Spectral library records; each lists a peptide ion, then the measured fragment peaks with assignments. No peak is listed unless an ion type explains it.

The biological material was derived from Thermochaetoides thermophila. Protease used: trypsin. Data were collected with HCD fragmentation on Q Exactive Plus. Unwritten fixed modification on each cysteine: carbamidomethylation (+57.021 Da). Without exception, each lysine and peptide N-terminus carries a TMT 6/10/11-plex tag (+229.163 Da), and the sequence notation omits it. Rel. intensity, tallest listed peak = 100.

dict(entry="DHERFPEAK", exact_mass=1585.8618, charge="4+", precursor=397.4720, masses=np.array([110.071,112.087,120.080,227.102,230.170,241.631,256.471,286.150,305.493,337.844,345.196,375.197,375.689,376.275,380.857,384.202,392.970,447.312,448.731,449.225,454.258,457.737,482.255,488.790,506.262,544.309,553.312,558.343,570.784,576.354,611.298,673.409,750.372,897.440]), heights=np.array([20,4,12,4,32,10,12,4,21,3,34,11,19,96,4,100,3,88,6,9,3,52,13,6,4,6,9,23,26,16,6,5,5,3]), ann=["imm. H","imm. R-17","imm. F","internal PE","whole tag","b2^2","b4^3","internal ER","b5^3","b6^3","b1","b4-18^2","b4-17^2","y1","b7^3","b4^2","p-18^4","y2","b5-18^2","b5-17^2","a2","b5^2","b2","y6^2","b6^2","y7-18^2","y7^2","y3-18","b7^2","y3","b3","y4","b4-17","b5-17"])
Reliability: 99%